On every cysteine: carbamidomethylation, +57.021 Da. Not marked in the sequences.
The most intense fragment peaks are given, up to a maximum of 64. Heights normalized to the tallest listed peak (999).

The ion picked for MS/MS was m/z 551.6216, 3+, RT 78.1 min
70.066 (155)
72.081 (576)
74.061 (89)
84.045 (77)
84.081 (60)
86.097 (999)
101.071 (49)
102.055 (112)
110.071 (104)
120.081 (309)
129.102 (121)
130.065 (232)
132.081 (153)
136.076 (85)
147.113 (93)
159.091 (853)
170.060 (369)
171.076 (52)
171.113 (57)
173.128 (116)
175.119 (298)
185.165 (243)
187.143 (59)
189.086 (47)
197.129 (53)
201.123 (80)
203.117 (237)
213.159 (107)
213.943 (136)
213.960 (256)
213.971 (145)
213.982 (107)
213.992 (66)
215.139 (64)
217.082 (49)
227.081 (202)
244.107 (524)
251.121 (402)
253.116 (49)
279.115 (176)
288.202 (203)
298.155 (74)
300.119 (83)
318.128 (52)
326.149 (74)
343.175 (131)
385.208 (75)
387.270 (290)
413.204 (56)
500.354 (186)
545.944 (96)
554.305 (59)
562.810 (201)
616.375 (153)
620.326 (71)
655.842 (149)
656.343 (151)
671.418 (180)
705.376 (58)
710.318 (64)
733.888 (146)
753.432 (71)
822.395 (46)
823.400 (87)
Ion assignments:
175.119 → y1
288.202 → y2
616.375 → y5
753.432 → y6
562.810 → y10++
620.326 → y11++
655.842 → y12++
705.376 → y13++
733.888 → y14++
244.107 → b2
343.175 → b3
545.944 → precursor-NH3+++
171.113 → internal VA
173.128 → internal SL-CO
201.123 → internal SL
72.081 → immonium V
84.045 → immonium Q-NH3
86.097 → immonium L/I
101.071 → immonium Q
110.071 → immonium H
159.091 → immonium W
656.343 → y12++ M+1
Match: WGVADGNSLHSLQLR (firm)
PTMs: none
Monoisotopic mass: 1651.8431 Da
Error: -0.0 ppm
Share of listed intensity explained: 48%
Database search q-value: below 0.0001
Protein: Multisite-specific tRNA:(Cytosine-C5)-methyltransferase (CNAG_00874, J9VU45)
Location: 275-289

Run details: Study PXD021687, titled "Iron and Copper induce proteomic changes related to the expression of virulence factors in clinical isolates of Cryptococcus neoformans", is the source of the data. The origin of the sample is Cryptococcus neoformans VNI. Recorded for this sample: strain: clinical isolate 2807 (VNI); material: cytoplasmic protein extract of yeast cells; medium: minimal medium. Proteins were subjected to digestion with trypsin. The experiment used Q Exactive HF as its mass spectrometer.